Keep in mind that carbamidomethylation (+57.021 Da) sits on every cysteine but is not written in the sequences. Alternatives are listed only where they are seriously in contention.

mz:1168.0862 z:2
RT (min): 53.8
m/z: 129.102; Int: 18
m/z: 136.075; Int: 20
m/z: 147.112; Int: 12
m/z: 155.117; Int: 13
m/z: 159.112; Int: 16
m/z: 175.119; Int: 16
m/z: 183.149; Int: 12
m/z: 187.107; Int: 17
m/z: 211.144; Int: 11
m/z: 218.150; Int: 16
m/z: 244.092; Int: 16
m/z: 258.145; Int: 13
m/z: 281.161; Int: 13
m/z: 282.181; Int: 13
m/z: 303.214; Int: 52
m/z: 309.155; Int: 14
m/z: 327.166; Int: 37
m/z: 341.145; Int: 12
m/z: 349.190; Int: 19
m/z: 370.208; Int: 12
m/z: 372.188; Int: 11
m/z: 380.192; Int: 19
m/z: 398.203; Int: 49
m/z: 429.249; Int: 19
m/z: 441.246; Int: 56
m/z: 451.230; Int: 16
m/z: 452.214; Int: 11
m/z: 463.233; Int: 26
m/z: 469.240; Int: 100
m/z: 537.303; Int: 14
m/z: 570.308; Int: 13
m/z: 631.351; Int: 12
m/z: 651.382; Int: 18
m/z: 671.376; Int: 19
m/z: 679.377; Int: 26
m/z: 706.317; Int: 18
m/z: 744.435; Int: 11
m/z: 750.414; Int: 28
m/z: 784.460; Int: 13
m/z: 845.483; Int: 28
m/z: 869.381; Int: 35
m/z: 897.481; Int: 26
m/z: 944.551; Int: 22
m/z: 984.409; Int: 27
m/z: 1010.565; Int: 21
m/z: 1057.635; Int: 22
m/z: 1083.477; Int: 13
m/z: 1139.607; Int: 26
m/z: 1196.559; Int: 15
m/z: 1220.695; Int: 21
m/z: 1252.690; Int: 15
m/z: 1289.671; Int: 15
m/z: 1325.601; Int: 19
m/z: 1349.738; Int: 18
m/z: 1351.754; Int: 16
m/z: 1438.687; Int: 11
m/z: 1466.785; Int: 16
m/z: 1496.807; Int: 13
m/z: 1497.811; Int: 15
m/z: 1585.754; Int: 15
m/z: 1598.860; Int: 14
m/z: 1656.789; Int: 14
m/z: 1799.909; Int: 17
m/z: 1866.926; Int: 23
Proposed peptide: [Delta:H(2)C(2)]-KGDAAPIAFIELVDYNENMAK (90%)
Monoisotopic mass: 2334.1566 Da
Cleavages seen: 17 of 20
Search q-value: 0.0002
Protein's organism: Prevotella intermedia
Measured neutral mass: 2334.158 Da
Assignments: y(1) = 147.11, y(2) = 218.15, y(3) = 349.19, y(4) = 463.23, y(6) = 706.32, y(7) = 869.38, y(8) = 984.41, y(9) = 1083.48, y(10) = 1196.56, y(11) = 1325.60, y(12) = 1438.69, y(13) = 1585.75, y(14) = 1656.79, y(16) = 1866.93, b(1) = 155.12, b(3) = 327.17, b(4) = 398.20, b(5) = 469.24, b(7) = 679.38, b(8) = 750.41, b(9) = 897.48, b(10) = 1010.57, b(11) = 1139.61, b(11)++ = 570.31, b(12) = 1252.69, b(13) = 1351.75, b(14) = 1466.79, y(1)-H2O = 129.10, b(3)-H2O = 309.16, b(4)-H2O = 380.19, b(5)-H2O = 451.23, b(5)-NH3 = 452.21, a(4) = 370.21, a(5) = 441.25, a(7) = 651.38, internal PI-CO = 183.15, internal PI = 211.14, internal NE = 244.09, internal API = 282.18, internal PIAF = 429.25, internal PIAFIE = 671.38, immonium Y = 136.08

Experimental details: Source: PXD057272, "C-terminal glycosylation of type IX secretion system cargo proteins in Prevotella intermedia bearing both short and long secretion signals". Taxon: Prevotella intermedia ATCC 25611 = DSM 20706. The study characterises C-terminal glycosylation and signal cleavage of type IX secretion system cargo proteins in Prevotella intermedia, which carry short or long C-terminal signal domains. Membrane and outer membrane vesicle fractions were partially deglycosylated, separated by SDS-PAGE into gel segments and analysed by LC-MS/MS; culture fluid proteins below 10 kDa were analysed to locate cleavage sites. Conditions of this sample: strain: ATCC 25611; medium: brain-heart infusion and tryptic soy broth with hemin, vitamin K and cysteine; time: 24 h growth. Proteolytic enzyme: trypsin. Measured on Orbitrap Fusion Lumos.